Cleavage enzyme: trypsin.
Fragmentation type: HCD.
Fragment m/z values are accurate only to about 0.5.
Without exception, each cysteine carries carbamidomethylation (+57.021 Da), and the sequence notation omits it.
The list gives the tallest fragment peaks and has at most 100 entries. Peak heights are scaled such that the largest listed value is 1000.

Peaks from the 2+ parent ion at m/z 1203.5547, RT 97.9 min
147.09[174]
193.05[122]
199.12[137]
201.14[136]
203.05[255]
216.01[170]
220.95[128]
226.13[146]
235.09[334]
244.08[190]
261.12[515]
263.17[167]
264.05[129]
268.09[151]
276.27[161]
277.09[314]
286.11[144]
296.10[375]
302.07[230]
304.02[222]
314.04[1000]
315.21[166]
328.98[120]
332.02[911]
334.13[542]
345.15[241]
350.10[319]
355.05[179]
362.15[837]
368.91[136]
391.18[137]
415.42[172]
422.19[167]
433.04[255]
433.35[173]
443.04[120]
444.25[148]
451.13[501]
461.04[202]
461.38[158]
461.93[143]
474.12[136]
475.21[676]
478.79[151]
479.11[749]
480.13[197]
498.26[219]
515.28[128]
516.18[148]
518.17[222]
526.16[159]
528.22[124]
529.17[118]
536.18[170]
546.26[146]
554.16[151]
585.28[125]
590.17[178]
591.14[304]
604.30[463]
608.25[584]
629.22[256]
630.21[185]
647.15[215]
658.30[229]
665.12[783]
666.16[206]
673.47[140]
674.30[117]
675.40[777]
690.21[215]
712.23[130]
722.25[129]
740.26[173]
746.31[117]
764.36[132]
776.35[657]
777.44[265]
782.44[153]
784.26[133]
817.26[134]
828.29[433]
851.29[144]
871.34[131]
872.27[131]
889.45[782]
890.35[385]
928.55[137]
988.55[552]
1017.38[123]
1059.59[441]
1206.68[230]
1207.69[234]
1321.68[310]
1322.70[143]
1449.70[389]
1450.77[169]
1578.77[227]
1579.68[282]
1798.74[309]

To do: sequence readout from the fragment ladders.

Precursor m/z 1203.5547 at 2+ works out to 2405.095 Da neutral mass.

y ions in order from the C-terminus, measured from water plus a proton (19.018):
y1 147.09: +128.07 = K/Q
y2 261.12: +114.03 = N
y3 362.15: +101.03 = T
y4 475.21: +113.06 = L/I
y5 604.30: +129.09 = E
y6 675.40: +71.10 = A
y7 776.35: +100.95 = T
y8 889.45: +113.10 = L/I
y9 988.55: +99.10 = V
y10 1059.59: +71.04 = A
y11 1206.68: +147.09 = F
y12 1321.68: +115.00 = D
y13 1449.70: +128.02 = K/Q
y14 1578.77: +129.07 = E
y16 1798.74: +219.97 = a gap, perhaps G + Y
How far from the last y ion to MH+? 607.36 = residues not identified by this step

We read the b series from the N-terminus, starting from a proton (1.007):
b 332.02: +331.01 = residues not identified by this step
b 479.11: +147.09 = F
b 608.25: +129.14 = E
b 665.12: +56.87 = G
b 828.29: +163.17 = Y

The steps fix [gap 331.01]FEGYE(K/Q)DFAVLTAELTN(K/Q), where a mass stands for residues that they leave open. I and L are not distinguished.

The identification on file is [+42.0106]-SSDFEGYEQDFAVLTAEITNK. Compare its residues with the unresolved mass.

[+42.0106]-SSD weighs 331.102, for the gap of 331.01.
Total: 2405.091 Da calculated, 2405.095 Da from the precursor.

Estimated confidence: 99%
Peaks accounted for:
  147.09 y1
  199.12 b2-H2O
  244.08 y2-NH3
  261.12 y2
  304.02 a3
  314.04 b3-H2O
  332.02 b3
  345.15 y3-NH3
  362.15 y3
  451.13 a4
  461.04 b4-H2O
  475.21 y4
  479.11 b4
  480.13 b4 M+1
  590.17 b5-H2O
  604.30 y5
  608.25 b5
  647.15 b6-H2O
  658.30 y6-NH3
  665.12 b6
  666.16 b6 M+1
  675.40 y6
  776.35 y7
  777.44 y7 M+1
  828.29 b7
  889.45 y8
  890.35 y8 M+1
  988.55 y9
  1059.59 y10
  1206.68 y11
  1321.68 y12
  1322.70 y12 M+1
  1449.70 y13
  1450.77 y13 M+1
  1578.77 y14
  1798.74 y16